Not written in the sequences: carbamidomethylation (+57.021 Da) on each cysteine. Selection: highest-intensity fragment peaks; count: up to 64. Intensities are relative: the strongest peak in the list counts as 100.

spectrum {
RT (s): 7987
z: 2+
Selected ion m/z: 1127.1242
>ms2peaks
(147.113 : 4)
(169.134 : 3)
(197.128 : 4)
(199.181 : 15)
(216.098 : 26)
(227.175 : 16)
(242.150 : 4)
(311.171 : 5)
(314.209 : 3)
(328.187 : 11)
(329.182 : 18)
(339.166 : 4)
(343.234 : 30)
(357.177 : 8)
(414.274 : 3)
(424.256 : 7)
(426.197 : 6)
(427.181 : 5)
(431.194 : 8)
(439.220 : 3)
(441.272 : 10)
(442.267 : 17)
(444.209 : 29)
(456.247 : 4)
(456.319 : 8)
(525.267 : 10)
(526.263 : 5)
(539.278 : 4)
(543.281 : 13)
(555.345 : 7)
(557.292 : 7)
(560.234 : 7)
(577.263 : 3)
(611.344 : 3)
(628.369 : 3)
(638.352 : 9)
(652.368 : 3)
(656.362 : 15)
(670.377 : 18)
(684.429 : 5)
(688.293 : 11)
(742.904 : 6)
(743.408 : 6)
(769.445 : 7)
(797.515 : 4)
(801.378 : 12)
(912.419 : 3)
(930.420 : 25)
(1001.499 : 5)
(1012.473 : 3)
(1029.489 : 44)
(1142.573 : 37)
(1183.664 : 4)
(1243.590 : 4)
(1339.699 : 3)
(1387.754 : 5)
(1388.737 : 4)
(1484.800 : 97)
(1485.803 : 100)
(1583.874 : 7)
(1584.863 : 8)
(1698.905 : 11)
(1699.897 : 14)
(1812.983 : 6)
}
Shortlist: {"IISQLDVPGFEEQLEVIPVK": "confident, 99%"}
PTMs: none
Monoisotopic mass: 2252.2304 Da
Mass error: +1.5 ppm
Share of listed intensity explained: 63%
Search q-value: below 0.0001
Measured neutral mass: 2252.234 Da
Order not shown by the fragments: G9-F10, E11-Q13, E15-V16, P18-V19
Fragment matches: y1 (147.11), a2 (199.18), b2 (227.18), int ISQ-18 (311.17), b3 (314.21), int LDV (328.19), int ISQ (329.18), y3 (343.23), int QLD (357.18), a4 (414.27), b4-18 (424.26), int PGFE (431.19), b4 (442.27), int SQLD (444.21), int QLDV (456.25), y4 (456.32), b5 (555.35), int PGFEE (560.23), b6-18 (652.37), b6 (670.38), y6 (684.43), int PGFEEQ (688.29), y13^2 (742.90), y13^2 isotope (743.41), b7 (769.45), y7 (797.52), y10 (1183.66), y12 (1387.75), y13 (1484.80), y13 isotope (1485.80), y14 (1583.87), y15 (1698.91), y15 isotope (1699.90)

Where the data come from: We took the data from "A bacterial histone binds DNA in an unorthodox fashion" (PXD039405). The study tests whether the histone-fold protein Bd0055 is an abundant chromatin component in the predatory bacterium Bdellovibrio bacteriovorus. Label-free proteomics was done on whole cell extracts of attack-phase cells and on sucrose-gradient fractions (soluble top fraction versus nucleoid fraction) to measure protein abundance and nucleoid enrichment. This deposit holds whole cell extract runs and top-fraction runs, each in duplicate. Experimental condition: organism: Bdellovibrio bacteriovorus; material: cells; extract: whole cell extract; method: Q Exactive, HCD, 120 min gradient. enzyme=trypsin. The method of fragmentation was HCD.